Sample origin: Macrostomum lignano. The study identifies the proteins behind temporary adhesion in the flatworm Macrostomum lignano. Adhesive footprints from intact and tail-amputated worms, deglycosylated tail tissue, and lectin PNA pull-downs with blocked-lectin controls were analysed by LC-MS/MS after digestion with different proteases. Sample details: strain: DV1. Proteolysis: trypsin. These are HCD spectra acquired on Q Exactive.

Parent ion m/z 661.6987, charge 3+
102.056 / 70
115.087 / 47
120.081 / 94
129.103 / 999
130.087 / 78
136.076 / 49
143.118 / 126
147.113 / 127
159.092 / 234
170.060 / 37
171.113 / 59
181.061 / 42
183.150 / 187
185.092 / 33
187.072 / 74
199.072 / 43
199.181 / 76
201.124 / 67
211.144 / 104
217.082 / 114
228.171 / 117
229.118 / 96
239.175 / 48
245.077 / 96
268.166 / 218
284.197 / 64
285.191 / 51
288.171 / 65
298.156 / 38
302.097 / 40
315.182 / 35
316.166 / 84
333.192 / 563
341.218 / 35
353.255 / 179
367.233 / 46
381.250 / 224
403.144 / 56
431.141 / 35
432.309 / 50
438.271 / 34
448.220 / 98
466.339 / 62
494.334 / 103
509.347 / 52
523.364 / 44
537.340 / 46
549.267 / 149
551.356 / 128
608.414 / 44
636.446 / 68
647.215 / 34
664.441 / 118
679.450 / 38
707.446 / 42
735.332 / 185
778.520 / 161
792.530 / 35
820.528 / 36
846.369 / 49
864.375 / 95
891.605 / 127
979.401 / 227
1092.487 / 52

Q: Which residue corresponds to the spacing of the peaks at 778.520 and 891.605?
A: The residue matching the gap of 113.085 is leucine or isoleucine (L/I), residue mass 113.084.

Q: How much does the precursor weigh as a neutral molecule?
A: Applying (m/z − 1.00728) × 3 yields 1982.074 Da.

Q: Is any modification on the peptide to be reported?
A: Negative.

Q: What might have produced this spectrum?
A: VKPLGLLGLIDEGETDWK [99%]

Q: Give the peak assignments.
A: 147.113 = y1; 333.192 = y2; 448.220 = y3; 549.267 = y4; 735.332 = y6; 864.375 = y7; 979.401 = y8; 1092.487 = y9; 228.171 = b2; 608.414 = b6; 778.520 = b8; 891.605 = b9; 129.103 = y1-H2O; 130.087 = y1-NH3; 315.182 = y2-H2O; 316.166 = y2-NH3; 846.369 = y7-H2O; 211.144 = b2-NH3; 381.250 = b8-NH3 2+; 494.334 = b10-NH3 2+; 551.356 = b11-H2O 2+; 143.118 = int LG-CO; 171.113 = int LG; 187.072 = int EG; 199.072 = int TD-H2O; 201.124 = int ID-CO; 217.082 = int TD; 229.118 = int ID; 245.077 = int DE; 268.166 = int PLG; 284.197 = int LGL; 302.097 = int DEG; 341.218 = int GLLG; 403.144 = int GETD; 431.141 = int DEGE; 102.056 = immonium E; 159.092 = immonium W

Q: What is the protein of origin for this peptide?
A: Inorganic pyrophosphatase (A0A1I8G0H3), residues 235 to 252; number of other genes with the same peptide: 2.

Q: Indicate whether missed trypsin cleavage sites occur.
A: There are none.